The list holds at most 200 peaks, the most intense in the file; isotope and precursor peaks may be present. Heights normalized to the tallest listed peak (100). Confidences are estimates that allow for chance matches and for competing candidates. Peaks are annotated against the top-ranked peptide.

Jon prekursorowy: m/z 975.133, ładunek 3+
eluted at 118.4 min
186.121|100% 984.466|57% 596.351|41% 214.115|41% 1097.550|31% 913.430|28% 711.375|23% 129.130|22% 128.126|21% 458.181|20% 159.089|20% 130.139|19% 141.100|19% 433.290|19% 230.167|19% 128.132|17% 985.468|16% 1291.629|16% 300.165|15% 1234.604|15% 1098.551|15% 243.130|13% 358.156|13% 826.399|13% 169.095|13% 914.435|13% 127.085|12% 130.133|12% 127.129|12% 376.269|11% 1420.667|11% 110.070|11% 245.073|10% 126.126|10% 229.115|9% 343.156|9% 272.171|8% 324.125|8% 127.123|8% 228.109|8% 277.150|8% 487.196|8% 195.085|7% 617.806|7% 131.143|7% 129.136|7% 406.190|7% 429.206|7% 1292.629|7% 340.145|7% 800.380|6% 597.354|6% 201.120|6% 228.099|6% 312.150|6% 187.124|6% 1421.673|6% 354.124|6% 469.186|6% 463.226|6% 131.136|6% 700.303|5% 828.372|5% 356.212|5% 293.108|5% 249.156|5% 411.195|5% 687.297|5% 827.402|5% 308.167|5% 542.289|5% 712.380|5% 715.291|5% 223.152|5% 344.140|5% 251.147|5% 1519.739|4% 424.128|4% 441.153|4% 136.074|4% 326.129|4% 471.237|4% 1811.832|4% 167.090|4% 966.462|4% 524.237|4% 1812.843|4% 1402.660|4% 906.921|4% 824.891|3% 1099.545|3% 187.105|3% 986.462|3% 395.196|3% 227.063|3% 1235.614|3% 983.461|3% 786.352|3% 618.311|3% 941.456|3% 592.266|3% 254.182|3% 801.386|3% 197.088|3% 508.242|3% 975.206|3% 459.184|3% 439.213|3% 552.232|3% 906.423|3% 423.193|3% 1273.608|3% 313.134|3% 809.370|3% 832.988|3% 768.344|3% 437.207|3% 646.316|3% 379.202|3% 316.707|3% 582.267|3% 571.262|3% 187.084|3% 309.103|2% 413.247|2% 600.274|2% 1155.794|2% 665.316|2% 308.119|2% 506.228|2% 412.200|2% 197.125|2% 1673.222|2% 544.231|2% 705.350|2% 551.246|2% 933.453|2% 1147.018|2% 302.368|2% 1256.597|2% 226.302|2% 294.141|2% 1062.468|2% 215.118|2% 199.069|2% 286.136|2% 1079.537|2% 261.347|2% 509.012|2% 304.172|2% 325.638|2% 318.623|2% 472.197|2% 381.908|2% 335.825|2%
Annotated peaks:
376.269 y1 +K[+229.1629]
433.290 y2 +G
596.351 y3 +Y
711.375 y4 +D
826.399 y5 +D
913.430 y6 +S
984.466 y7 +A
1097.550 y8 +L
1234.604 y9 +H
617.806 y9(2+)
1291.629 y10 +G
646.316 y10(2+)
1420.667 y11 +E
1519.739 y12 +V
824.891 y13(2+) +E
1811.832 y14 +Y
906.423 y14(2+)
214.115 b2 +NV
343.156 b3 +E
458.181 b4 +D
571.262 b5 +I
700.303 b6 +E
809.370 y5-NH3
966.462 y7-H2O
1079.537 y8-H2O
1273.608 y10-H2O
1402.660 y11-H2O
197.088 b2-NH3
326.129 b3-NH3
441.153 b4-NH3
186.121 a2
167.090 internal GH-CO
195.085 internal GH
201.120 internal VE-CO
223.152 internal HL-CO
227.063 internal ED-H2O
229.115 internal VE
243.130 internal IE
245.073 internal ED
249.156 internal LY-CO
251.147 internal HL
272.171 internal LW-CO
277.150 internal LY
286.136 internal VEG
293.108 internal YE
300.165 internal LW
308.167 internal GHL
324.125 internal EGH
340.145 internal EDI-H2O
344.140 internal VED
356.212 internal IEL
358.156 internal EDI
379.202 internal GHLA
406.190 internal LYE
411.195 internal ELW-H2O
413.247 internal LWL
423.193 internal VEGH
429.206 internal ELW
437.207 internal EGHL
463.226 internal WLY
471.237 internal DIEL
487.196 internal EDIE
542.289 internal IELW
592.266 internal WLYE
110.070 Imm-H
136.074 Imm-Y
159.089 Imm-W
230.167 tag ion
126.126 tag reporter
127.123 tag reporter
127.129 tag reporter
128.126 tag reporter
128.132 tag reporter
129.130 tag reporter
129.136 tag reporter
130.133 tag reporter
130.139 tag reporter
131.136 tag reporter
131.143 tag reporter
187.124 a2 13C
215.118 b2 13C
412.200 internal ELW-H2O 13C
459.184 b4 13C
597.354 y3 13C
618.311 y9(2+) 13C
712.380 y4 13C
827.402 y5 13C
906.921 y14(2+) 13C
914.435 y6 13C
985.468 y7 13C
1098.551 y8 13C
1099.545 y8 13C2
1235.614 y9 13C
1292.629 y10 13C
1421.673 y11 13C
1812.843 y14 13C
Sequence: NVEDIELWLYEVEGHLASDDYGK[+229.1629], confident
PTMs: a TMT 6/10/11-plex tag on K23
Chemical formula: C129[13C]4H196N29[15N]O44
Calculated mass: 2922.4126 Da
Explained intensity: 82%
Observed mass: 2922.377 Da

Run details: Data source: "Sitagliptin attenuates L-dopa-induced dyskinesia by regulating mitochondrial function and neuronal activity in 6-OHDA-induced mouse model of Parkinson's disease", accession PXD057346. The analysed material came from Mus musculus. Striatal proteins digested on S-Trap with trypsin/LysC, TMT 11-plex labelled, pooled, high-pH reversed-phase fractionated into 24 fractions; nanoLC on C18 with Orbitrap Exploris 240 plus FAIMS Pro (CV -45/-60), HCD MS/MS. Recorded for this sample: run type: fraction series; material: striatum; mixed conditions: vehicle + L-dopa and sitagliptin + L-dopa; fraction: fraction 09. Digest: trypsin. The instrument in this experiment was Orbitrap Exploris 240; ions were fragmented by HCD.